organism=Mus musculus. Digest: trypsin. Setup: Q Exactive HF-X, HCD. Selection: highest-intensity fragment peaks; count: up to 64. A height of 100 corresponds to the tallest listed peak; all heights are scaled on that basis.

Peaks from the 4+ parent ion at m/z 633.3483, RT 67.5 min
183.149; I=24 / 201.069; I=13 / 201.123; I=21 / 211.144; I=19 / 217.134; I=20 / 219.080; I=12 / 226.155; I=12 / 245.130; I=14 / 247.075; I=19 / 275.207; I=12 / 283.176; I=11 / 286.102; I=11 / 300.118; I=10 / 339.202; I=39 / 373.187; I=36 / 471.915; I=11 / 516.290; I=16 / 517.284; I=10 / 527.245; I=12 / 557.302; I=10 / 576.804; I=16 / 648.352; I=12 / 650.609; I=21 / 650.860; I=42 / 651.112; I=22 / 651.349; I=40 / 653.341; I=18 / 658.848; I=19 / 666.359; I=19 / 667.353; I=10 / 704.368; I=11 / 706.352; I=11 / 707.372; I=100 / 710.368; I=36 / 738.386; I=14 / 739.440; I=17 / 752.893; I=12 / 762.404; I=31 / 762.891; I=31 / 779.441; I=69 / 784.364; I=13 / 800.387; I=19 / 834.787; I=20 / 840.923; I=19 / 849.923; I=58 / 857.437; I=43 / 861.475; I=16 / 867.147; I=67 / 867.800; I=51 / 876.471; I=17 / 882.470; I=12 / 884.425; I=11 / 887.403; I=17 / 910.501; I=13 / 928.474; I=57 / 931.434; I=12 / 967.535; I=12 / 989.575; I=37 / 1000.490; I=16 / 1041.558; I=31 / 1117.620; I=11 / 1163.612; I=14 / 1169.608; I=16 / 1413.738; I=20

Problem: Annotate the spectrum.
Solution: 183.149 (int LP-CO), 211.144 (int LP), 217.134 (int PF-CO), 226.155 (b2), 245.130 (int PF), 339.202 (int PLQ), 373.187 (int QPF), 471.915 (y12³⁺), 516.290 (y4), 576.804 (y10-NH3²⁺), 648.352 (b6-H2O), 651.349 (int PPNQTL), 653.341 (y5), 658.848 (y11²⁺), 666.359 (b6), 707.372 (y12²⁺), 710.368 (y6), 762.891 (y13-NH3²⁺), 779.441 (b7), 857.437 (y7), 876.471 (y15²⁺), 928.474 (y8), 989.575 (b9), 1041.558 (y9), 1169.608 (y10), 1413.738 (y12)

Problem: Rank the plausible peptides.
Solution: KPPNQTLPLQPFQLAFGHQVNR
Est. probability: 0.99
Other possibilities: none in contention

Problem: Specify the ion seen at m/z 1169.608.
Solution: That's y10 at m/z 1169.608, in other words the last 10 residues (QLAFGHQVNR), charge 1+.

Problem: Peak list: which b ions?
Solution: b2, b6, b7 and b9.

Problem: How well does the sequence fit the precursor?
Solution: The calculated m/z comes out at 633.3474, for an error of +1.4 ppm.

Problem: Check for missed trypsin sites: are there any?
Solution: The peptide contains none.